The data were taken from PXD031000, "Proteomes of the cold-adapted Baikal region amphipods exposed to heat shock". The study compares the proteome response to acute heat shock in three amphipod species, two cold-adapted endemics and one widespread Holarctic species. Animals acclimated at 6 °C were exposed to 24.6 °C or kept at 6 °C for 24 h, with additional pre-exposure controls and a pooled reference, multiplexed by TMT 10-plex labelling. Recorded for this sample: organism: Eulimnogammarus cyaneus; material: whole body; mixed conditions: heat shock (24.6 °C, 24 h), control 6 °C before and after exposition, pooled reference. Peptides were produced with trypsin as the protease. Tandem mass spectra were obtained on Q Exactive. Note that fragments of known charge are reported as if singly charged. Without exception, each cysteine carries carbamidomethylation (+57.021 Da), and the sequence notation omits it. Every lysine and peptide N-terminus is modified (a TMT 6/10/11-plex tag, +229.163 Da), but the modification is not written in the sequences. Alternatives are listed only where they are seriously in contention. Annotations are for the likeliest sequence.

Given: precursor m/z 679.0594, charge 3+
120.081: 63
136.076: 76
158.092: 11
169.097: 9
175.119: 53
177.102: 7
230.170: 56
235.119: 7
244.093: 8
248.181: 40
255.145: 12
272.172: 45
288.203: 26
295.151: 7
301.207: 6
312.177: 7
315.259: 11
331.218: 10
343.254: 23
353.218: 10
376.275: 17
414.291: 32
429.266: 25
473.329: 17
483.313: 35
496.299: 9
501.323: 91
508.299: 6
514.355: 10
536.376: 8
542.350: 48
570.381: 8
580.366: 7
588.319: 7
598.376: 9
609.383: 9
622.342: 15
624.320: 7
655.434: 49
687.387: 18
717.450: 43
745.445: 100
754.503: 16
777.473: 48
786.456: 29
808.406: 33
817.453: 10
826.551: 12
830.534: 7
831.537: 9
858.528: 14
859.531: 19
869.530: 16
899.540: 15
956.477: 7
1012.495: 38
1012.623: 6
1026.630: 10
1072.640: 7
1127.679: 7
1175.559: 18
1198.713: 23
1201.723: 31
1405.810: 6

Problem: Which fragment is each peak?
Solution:
175.119  y1 +R
312.177  y2 +H
496.299  y4 +AI
609.383  y5 +I
777.473  y7 +PA
301.207  b1 +A
429.266  b2 +Q
542.350  b3 +L
655.434  b4 +L
754.503  b5 +V
869.530  b6 +D
158.092  y1-NH3
295.151  y2-NH3
514.355  a3
353.218  internal PAIA
120.081  immonium F
230.170  cleaved tag

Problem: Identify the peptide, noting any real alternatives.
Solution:
1. AQLLVDQNFPAIAIHR (secure, 99%)

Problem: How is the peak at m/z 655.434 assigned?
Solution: m/z 655.434 is due to b4, that is, the first 4 residues (AQLL), charge 1+.

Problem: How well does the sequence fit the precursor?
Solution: Error -0.7 ppm vs. calculated m/z 679.0599.